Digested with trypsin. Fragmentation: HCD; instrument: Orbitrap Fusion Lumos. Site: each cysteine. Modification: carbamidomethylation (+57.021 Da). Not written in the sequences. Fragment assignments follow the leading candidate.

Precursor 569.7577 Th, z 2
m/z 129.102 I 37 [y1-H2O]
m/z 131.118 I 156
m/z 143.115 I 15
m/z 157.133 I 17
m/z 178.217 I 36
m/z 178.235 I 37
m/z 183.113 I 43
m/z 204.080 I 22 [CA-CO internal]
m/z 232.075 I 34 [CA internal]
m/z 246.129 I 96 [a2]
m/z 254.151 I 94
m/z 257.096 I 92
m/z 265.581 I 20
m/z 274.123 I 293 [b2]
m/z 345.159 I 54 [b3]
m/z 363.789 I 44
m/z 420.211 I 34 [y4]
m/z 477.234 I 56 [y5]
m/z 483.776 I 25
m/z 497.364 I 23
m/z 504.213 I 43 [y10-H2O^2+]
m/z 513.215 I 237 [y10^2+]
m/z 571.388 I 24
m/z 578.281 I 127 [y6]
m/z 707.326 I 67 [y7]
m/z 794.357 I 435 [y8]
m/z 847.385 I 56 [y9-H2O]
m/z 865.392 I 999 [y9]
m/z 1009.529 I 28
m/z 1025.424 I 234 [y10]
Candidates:
* LCASETGGSEK: firm, 99%
PTMs: only the fixed ones | Chemical formula: C44H75N13O20S | Share of listed intensity explained: 81% | Cleavages seen: 7 of 10 | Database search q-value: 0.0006 | Neutral mass: 1137.501 Da | Specificity: one end was not made by the enzyme